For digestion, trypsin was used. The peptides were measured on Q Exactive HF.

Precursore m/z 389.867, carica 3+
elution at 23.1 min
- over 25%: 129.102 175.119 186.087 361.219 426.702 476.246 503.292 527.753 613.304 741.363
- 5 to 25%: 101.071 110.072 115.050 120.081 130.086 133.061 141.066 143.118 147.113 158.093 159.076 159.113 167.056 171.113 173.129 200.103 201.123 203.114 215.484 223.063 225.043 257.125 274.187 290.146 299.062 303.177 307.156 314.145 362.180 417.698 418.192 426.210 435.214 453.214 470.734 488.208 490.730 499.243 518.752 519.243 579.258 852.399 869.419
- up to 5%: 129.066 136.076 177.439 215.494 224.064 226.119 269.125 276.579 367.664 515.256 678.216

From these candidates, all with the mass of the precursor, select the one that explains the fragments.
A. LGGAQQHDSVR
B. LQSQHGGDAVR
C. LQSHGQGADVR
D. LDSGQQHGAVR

A

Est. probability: 0.99
Peak annotations: {"101.071": "imm. Q", "110.072": "imm. H", "115.050": "internal GG", "129.066": "internal GA", "143.118": "a(2)", "158.093": "y(1)-NH3", "171.113": "b(2)", "175.119": "y(1)", "186.087": "internal GGA", "200.103": "internal AQ", "257.125": "internal QQ", "274.187": "y(2)", "307.156": "y(5)²⁺", "314.145": "internal GGAQ", "361.219": "y(3)", "362.180": "y(6)-H2O²⁺", "426.210": "y(7)-H2O²⁺", "426.702": "y(7)-NH3²⁺", "435.214": "y(7)²⁺", "470.734": "y(8)²⁺", "476.246": "y(4)", "490.730": "y(9)-NH3²⁺", "499.243": "y(9)²⁺", "518.752": "y(10)-H2O²⁺", "519.243": "y(10)-NH3²⁺", "527.753": "y(10)²⁺", "613.304": "y(5)", "741.363": "y(6)", "852.399": "y(7)-NH3", "869.419": "y(7)"}